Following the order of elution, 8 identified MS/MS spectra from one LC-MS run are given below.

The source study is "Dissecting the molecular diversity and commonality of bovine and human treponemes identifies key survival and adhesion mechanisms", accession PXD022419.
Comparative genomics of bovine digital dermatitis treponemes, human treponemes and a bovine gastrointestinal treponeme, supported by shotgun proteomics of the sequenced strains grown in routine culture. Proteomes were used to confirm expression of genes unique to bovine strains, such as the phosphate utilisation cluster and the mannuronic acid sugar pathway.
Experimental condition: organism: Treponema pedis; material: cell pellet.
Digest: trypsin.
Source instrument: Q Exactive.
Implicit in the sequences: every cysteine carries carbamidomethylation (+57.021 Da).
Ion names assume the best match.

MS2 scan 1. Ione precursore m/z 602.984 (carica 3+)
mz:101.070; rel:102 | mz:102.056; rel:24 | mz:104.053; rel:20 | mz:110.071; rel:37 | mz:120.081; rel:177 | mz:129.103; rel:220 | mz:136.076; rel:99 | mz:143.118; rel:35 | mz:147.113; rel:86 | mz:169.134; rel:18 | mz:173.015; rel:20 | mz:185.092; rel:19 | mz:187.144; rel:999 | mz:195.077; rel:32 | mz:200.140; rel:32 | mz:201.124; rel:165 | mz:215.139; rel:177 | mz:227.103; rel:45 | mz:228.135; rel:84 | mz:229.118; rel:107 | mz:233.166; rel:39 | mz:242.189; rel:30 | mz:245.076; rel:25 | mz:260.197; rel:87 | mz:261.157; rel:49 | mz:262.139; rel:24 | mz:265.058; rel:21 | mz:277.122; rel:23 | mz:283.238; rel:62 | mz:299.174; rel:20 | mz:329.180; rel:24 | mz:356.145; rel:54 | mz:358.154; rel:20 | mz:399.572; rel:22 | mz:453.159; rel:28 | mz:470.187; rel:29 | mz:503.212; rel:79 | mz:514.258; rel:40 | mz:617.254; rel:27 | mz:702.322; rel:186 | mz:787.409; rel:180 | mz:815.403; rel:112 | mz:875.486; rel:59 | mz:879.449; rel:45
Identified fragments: 147.113 is y1 +K; 262.139 is y2 +D; 879.449 is y7; 514.258 is b4; 702.322 is b6 +MG; 815.403 is b7 +I; 129.103 is y1-H2O; 787.409 is a7; 102.056 is E immonium; 104.053 is M immonium; 120.081 is F immonium
Match: RVEEMGIIFIDEIDK (0.90)
Molecular formula: C80H131N19O26S

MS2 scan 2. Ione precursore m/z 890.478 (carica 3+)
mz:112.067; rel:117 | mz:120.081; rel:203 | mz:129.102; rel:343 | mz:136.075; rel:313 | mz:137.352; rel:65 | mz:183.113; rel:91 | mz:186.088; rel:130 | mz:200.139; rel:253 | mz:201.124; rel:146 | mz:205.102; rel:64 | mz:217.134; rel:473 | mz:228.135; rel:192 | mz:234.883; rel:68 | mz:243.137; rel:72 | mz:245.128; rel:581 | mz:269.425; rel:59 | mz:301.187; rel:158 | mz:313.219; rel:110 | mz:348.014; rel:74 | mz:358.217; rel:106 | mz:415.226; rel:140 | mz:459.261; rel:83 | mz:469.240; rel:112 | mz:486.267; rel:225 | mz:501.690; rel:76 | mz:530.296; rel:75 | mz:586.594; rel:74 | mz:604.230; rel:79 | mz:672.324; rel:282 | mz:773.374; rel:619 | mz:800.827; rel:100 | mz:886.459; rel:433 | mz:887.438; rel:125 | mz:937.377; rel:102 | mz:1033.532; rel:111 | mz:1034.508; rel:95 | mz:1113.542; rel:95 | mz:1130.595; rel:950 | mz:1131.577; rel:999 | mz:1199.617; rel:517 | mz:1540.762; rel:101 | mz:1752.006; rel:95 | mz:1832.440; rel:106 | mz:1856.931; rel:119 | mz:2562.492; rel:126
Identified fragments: 301.187 is y3 +GPK; 415.226 is y4 +N; 486.267 is y5 +A; 672.324 is y7 +AD; 773.374 is y8 +T; 886.459 is y9 +I; 1033.532 is y10 +F; 1130.595 is y11 +P; 200.139 is b2 +AK; 313.219 is b3 +I; 1199.617 is b12; 129.102 is y1-H2O; 469.240 is y5-NH3; 1113.542 is y11-NH3; 183.113 is b2-NH3; 186.088 is internal-AN; 201.124 is internal-LS; 217.134 is internal-PF-CO; 228.135 is internal-IN; 245.128 is internal-PF; 459.261 is internal-PFIT; 530.296 is internal-PFITA; 120.081 is F immonium
Match: AKIELSSVANADINLPFITADANGPK (0.90)
Molecular formula: C118H193N31O39

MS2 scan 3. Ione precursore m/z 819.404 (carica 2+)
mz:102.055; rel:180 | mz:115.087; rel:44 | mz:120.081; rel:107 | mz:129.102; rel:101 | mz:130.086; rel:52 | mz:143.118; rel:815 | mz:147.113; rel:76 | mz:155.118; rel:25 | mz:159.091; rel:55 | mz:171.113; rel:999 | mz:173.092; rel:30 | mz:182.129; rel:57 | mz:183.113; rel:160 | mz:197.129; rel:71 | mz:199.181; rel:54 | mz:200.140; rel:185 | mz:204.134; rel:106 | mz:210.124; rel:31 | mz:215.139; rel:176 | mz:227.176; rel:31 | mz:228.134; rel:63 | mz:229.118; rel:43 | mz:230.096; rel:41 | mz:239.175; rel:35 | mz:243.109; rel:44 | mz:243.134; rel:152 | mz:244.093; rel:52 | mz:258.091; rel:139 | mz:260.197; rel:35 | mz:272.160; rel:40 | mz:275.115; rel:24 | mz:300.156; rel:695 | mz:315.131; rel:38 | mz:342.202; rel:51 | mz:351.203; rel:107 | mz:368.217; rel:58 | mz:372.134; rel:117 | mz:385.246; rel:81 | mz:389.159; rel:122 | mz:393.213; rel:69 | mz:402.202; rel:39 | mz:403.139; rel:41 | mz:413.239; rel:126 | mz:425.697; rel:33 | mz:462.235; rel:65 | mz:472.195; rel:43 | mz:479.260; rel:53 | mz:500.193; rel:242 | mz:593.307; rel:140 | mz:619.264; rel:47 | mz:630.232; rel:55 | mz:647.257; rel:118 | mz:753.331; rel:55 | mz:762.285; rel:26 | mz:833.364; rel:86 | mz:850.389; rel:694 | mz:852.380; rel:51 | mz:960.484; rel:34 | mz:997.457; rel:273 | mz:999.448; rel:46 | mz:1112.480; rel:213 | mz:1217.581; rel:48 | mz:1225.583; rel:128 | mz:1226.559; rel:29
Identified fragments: 147.113 is y1 +K; 204.134 is y2 +G; 351.203 is y3 +F; 479.260 is y4 +Q; 593.307 is y5 +N; 753.331 is y6 +C; 850.389 is y7 +P; 425.697 is y7++; 997.457 is y8 +F; 1112.480 is y9 +D; 171.113 is b2 +GL; 300.156 is b3 +E; 413.239 is b4 +I; 129.102 is y1-H2O; 130.086 is y1-NH3; 462.235 is y4-NH3; 833.364 is y7-NH3; 143.118 is a2; 272.160 is a3; 385.246 is a4; 199.181 is internal-IL-CO; 215.139 is internal-LE-CO; 227.176 is internal-IL; 229.118 is internal-LD; 230.096 is internal-PC-CO; 243.109 is internal-NQ; 243.134 is internal-LE; 258.091 is internal-PC; 342.202 is internal-ILD; 372.134 is internal-PCN; 403.139 is internal-CNQ; 500.193 is internal-PCNQ; 647.257 is internal-PCNQF; 102.055 is E immonium; 120.081 is F immonium
Match: GLEILDFPCNQFGK (0.99)
Molecular formula: C74H112N18O22S

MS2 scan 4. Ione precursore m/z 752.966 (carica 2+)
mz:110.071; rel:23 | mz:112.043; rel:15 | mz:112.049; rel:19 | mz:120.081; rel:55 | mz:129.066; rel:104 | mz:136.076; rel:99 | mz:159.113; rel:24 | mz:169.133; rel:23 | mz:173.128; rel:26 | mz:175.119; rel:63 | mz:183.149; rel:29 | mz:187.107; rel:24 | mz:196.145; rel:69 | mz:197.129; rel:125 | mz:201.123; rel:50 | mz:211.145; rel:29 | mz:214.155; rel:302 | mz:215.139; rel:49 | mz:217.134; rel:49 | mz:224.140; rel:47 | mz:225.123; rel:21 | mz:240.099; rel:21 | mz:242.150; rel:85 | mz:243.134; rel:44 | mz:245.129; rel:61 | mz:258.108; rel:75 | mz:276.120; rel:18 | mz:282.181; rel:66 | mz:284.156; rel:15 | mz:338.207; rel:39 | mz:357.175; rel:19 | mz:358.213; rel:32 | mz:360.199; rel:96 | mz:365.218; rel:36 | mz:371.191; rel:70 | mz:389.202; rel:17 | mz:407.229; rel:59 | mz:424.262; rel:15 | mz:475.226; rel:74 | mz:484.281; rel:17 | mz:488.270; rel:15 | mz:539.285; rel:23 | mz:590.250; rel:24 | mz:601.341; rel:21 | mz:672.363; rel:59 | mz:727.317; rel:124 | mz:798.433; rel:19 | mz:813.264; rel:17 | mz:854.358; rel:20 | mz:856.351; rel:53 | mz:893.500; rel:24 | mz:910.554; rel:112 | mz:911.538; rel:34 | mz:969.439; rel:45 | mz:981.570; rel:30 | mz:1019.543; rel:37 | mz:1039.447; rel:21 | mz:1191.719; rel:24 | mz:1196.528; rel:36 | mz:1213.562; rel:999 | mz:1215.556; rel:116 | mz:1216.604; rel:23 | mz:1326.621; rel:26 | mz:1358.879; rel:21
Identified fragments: 175.119 is y1 +R; 601.341 is y6; 910.554 is y9 +PIV; 1191.719 is y12 +PLA; 201.123 is b2 +LS; 173.128 is a2
Match: LSLPLAPIVAANGIR (0.90)
Molecular formula: C69H121N19O18
Probable second peptide in the scan: QIISVSTSLIPFLEHDDANR (3+, m/z 752.39): 242.150 is b2; 360.199 is y3; 475.226 is y4; 590.250 is y5; 727.317 is y6; 856.351 is y7; 969.439 is y8; 1213.562 is y10

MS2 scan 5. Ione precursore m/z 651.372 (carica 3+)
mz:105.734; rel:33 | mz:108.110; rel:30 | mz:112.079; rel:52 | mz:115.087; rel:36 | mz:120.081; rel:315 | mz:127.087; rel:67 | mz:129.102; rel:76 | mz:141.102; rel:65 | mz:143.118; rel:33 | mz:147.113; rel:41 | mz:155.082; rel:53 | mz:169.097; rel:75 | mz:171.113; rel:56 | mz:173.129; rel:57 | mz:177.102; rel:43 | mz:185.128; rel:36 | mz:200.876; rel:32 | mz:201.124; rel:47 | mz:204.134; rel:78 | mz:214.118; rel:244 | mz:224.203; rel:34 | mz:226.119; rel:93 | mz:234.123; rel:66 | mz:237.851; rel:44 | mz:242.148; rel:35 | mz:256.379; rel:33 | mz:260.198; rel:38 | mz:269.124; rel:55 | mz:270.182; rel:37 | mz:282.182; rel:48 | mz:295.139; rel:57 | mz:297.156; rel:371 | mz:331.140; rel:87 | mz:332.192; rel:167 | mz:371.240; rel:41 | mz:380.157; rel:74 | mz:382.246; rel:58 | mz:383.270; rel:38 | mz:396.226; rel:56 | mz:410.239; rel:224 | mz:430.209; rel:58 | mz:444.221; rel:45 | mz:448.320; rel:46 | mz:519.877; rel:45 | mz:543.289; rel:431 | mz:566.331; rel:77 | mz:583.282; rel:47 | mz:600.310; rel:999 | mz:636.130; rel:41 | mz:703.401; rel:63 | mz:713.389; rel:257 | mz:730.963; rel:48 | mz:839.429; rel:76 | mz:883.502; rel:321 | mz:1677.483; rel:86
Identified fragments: 147.113 is y1 +K; 204.134 is y2 +G; 332.192 is y4 +GA; 543.289 is y6 +PN; 600.310 is y7 +G; 713.389 is y8 +I; 883.502 is y10 +GI; 214.118 is b2 +VN; 129.102 is y1-H2O; 583.282 is y7-NH3; 430.209 is b4-H2O; 127.087 is internal-GP-CO; 141.102 is internal-PA-CO; 143.118 is internal-GI-CO; 155.082 is internal-GP; 169.097 is internal-PA; 171.113 is internal-GI; 173.129 is internal-SI-CO; 185.128 is internal-AI; 201.124 is internal-SI; 226.119 is internal-PAG; 242.148 is internal-GAI; 269.124 is internal-GPN; 270.182 is internal-IVG; 282.182 is internal-IPA; 297.156 is internal-PAGA; 410.239 is internal-PAGAI; 120.081 is F immonium
Match: VNFSIPAGAIVGIIGPNGAGK (0.90)
Molecular formula: C89H146N24O25

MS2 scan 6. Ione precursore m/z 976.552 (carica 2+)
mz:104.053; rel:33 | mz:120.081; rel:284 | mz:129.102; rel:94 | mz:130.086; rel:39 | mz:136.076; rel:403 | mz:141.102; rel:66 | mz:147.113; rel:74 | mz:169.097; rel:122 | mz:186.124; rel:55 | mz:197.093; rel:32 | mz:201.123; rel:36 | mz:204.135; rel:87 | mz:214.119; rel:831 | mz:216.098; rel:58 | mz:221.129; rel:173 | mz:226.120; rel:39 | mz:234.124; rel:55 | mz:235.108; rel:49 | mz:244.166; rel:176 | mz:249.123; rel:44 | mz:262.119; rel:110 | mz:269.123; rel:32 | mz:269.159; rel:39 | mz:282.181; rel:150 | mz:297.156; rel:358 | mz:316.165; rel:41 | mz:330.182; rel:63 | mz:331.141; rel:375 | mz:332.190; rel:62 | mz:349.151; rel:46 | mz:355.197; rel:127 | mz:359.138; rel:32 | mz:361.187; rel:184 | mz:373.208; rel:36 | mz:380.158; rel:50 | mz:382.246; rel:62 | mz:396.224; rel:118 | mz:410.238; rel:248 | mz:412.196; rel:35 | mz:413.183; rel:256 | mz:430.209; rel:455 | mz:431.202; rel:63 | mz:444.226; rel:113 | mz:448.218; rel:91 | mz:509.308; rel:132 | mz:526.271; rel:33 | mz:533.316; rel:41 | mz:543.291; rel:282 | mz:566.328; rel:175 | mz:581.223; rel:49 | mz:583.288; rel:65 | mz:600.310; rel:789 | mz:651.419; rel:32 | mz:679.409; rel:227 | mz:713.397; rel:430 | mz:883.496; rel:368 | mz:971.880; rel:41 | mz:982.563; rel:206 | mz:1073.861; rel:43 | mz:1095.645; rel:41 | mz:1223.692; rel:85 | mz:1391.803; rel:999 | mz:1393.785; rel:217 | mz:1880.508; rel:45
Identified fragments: 147.113 is y1 +K; 204.135 is y2 +G; 332.190 is y4 +GA; 543.291 is y6 +PN; 600.310 is y7 +G; 713.397 is y8 +I; 883.496 is y10 +GI; 982.563 is y11 +V; 1095.645 is y12 +I; 1223.692 is y14 +GA; 1391.803 is y16 +PA; 214.119 is b2 +VN; 361.187 is b3 +F; 448.218 is b4 +S; 129.102 is y1-H2O; 130.086 is y1-NH3; 526.271 is y6-NH3; 583.288 is y7-NH3; 197.093 is b2-NH3; 430.209 is b4-H2O; 186.124 is a2; 141.102 is internal-PA-CO; 169.097 is internal-PA; 201.123 is internal-SI; 226.120 is internal-PAG; 234.124 is internal-NF-CO; 235.108 is internal-FS; 262.119 is internal-NF; 269.123 is internal-GPN; 282.181 is internal-IPA; 297.156 is internal-PAGA; 331.141 is internal-NFS-H2O; 349.151 is internal-NFS; 410.238 is internal-PAGAI; 509.308 is internal-PAGAIV; 120.081 is F immonium
Match: VNFSIPAGAIVGIIGPNGAGK (0.99)
Molecular formula: C89H146N24O25

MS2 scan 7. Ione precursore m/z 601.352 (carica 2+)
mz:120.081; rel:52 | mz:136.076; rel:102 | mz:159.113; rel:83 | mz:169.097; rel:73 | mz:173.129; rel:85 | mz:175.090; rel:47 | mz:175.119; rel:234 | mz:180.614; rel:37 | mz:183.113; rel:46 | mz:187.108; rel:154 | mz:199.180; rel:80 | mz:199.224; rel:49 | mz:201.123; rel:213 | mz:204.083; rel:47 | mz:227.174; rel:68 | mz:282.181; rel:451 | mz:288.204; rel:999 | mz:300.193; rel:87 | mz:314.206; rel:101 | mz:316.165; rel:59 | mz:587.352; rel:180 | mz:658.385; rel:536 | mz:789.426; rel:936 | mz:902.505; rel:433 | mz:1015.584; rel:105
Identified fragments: 175.119 is y1 +R; 288.204 is y2 +L; 587.352 is y5 +IAD; 658.385 is y6 +A; 789.426 is y7 +M; 902.505 is y8 +L; 1015.584 is y9 +L; 187.108 is b2 +VS; 300.193 is b3 +L; 169.097 is b2-H2O; 282.181 is b3-H2O; 159.113 is a2; 173.129 is internal-SL-CO; 183.113 is internal-SL-H2O; 199.180 is internal-LL-CO; 201.123 is internal-SL; 227.174 is internal-LL; 314.206 is internal-SLL
Match: VSLLMAIADLR (0.99)
Molecular formula: C53H96N14O15S

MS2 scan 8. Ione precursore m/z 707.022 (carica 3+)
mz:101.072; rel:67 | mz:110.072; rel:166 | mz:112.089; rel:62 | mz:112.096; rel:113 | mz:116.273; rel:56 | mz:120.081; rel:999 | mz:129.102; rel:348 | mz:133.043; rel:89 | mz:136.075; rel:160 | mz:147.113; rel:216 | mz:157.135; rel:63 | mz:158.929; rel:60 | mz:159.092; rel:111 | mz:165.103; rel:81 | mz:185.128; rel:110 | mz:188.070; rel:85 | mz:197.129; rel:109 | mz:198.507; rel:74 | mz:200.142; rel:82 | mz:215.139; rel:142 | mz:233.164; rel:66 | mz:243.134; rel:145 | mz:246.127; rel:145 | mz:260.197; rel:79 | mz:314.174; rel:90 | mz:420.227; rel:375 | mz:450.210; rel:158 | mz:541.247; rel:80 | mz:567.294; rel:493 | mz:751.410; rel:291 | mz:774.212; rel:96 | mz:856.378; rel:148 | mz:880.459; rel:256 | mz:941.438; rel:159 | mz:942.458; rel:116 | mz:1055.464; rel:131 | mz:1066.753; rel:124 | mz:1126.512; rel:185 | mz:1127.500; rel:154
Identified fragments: 147.113 is y1 +K; 260.197 is y2 +I; 420.227 is y3 +C; 567.294 is y4 +F; 751.410 is y6 +AI; 880.459 is y7 +E; 856.378 is b8; 1055.464 is b11 +AAG; 1126.512 is b12 +A; 129.102 is y1-H2O; 157.135 is internal-AL-CO; 185.128 is internal-AL; 215.139 is internal-LE-CO; 243.134 is internal-LE; 110.072 is H immonium; 120.081 is F immonium; 133.043 is C(cam) immonium
Match: SMIGHCLGAAGALEAIFCIK (0.90)
Molecular formula: C92H151N25O26S3